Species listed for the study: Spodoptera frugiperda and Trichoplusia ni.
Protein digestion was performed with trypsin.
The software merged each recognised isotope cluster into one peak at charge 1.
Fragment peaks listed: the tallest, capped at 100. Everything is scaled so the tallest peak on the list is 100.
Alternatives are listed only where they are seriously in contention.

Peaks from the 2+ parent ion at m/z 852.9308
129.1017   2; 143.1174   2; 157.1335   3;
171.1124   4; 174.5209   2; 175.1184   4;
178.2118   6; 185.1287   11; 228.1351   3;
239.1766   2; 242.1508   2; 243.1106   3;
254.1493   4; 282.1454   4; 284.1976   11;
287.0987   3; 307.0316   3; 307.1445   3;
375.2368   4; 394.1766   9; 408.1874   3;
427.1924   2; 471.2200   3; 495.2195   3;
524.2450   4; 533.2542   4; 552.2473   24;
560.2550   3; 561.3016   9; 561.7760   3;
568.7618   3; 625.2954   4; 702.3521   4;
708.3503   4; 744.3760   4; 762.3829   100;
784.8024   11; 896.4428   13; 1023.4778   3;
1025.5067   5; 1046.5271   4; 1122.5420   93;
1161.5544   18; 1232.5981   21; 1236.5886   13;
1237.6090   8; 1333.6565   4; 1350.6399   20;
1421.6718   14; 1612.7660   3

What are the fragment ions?
ion	m/z
internal VA-CO	143.12
a2+	157.13
internal VA	171.11
y1+	175.12
b2+	185.13
b3+	284.20
y3+	375.24
y5+	561.30
y10++	561.78
b9+	896.44
y10+	1122.54
y11+	1236.59
y12+	1350.64
y13+	1421.67

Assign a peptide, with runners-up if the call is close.
AIVANNPESTFGEISR
Posterior probability: 0.99
Other candidates: none in contention

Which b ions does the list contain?
b2, b3 and b9.

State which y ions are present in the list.
y1, y3, y5, y10, y11, y12 and y13.

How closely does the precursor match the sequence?
The m/z should be 852.9312 in theory, so the error is -0.5 ppm.